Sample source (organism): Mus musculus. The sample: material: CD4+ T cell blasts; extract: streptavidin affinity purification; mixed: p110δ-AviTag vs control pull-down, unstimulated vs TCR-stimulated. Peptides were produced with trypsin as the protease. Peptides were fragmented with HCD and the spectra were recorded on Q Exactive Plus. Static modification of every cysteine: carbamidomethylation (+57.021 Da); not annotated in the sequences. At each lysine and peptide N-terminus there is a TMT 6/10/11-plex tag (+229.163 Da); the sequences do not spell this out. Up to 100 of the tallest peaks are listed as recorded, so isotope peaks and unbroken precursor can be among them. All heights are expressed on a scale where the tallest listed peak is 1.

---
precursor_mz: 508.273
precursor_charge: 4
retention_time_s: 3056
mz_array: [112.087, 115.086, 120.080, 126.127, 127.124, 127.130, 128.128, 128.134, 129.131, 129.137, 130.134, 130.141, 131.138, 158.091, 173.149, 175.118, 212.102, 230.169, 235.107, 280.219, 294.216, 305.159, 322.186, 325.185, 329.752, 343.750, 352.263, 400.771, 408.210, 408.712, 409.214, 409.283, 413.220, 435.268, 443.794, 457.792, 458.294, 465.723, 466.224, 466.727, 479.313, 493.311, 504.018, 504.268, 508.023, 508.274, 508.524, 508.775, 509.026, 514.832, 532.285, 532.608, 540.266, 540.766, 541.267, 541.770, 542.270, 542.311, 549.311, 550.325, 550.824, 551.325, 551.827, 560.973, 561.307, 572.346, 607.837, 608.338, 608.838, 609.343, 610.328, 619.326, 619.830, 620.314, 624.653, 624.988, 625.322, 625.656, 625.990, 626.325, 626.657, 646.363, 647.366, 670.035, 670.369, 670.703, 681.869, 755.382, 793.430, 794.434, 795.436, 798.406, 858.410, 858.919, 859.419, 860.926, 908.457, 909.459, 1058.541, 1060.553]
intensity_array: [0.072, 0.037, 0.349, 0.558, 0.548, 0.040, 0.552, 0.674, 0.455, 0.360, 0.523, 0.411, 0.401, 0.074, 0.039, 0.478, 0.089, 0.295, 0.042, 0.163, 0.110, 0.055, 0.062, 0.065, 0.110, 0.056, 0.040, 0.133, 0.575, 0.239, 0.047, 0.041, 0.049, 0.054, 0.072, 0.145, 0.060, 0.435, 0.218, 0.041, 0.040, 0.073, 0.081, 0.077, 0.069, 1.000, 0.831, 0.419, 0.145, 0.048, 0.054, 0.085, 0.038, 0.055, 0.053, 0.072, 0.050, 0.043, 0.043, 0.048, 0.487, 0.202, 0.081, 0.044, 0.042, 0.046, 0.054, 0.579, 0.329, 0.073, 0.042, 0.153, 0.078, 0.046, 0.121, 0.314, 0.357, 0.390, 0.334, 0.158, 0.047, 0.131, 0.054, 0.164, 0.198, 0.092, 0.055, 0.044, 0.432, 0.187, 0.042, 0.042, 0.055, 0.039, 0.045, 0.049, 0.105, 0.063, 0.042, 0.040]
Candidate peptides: {"KVNNADDFPNLFR plus a sodium ion in place of a proton (+21.982 Da), site not determined": "90%"}
From protein: Acetyl-CoA carboxylase 1 (Acaca, Q5SWU9)
Residues: 322-334
Taxon: Mus musculus
Neutral mass: 2029.063 Da
Assignments:
imm R-NH3 112.087
imm F 120.080
tag reporter 126.127
tag reporter 127.124
tag reporter 127.130
tag reporter 128.128
tag reporter 128.134
tag reporter 129.131
tag reporter 129.137
tag reporter 130.134
tag reporter 130.141
tag reporter 131.138
y1-NH3 158.091
y1 175.118
int(PN) 212.102
tag ion 230.169
b1++ 294.216
y2-NH3 305.159
y2 322.186
int(PNL) 325.185
b2++ 343.750
b3++ 400.771
y3 435.268
b4++ 457.792
b4++ iso1 458.294
y7++ 465.723
y7++ iso1 466.224
y7++ iso2 466.727
b5++ 493.311
precursor-NH3++++ 504.018
precursor-NH3++++ iso1 504.268
precursor++++ 508.274
precursor++++ iso1 508.524
precursor++++ iso2 508.775
precursor++++ iso3 509.026
y4-NH3 532.285
b6-NH3++ 542.311
y4 549.311
b6++ 550.824
b6++ iso1 551.325
b6++ iso2 551.827
b7-H2O++ 610.328
b7++ 619.326
b7++ iso1 619.830
y5 646.363
y5 iso1 647.366
y6 793.430
y6 iso1 794.434
y6 iso2 795.436
b10++ 798.406